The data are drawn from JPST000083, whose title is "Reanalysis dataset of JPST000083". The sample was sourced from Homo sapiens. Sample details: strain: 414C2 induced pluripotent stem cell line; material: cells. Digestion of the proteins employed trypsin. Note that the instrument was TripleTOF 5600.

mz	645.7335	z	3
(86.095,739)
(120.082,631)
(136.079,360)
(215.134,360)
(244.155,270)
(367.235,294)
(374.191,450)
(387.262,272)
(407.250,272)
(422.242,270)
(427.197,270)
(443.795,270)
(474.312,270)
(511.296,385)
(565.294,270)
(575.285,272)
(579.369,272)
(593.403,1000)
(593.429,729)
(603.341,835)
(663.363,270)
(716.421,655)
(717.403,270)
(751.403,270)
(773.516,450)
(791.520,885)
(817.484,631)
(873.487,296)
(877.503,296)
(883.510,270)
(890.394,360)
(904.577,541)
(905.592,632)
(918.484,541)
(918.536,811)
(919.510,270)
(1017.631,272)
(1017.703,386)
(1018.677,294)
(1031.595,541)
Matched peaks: 474.312 y4, 603.341 y5 +E, 716.421 y6 +L, 817.484 y7 +T, 918.536 y8 +T, 1031.595 y9 +L, 593.403 b5, 791.520 b7 +PT, 773.516 b7-H2O, 387.262 b7-H2O^2, 443.795 b8-H2O^2, 86.095 imm L/I
Call: RLPILPTLLTTLEVSLR (prob. 0.99)
Molecular formula: C89H159N23O24
Calculated mass: 1934.1928 Da
Explained intensity: 42%
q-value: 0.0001
From protein: Nucleoporin NUP188 (NUP188, Q5SRE5)
Location: 1309-1325
Residues whose order the peaks leave open: R1-L5, P6-T7, V14-R17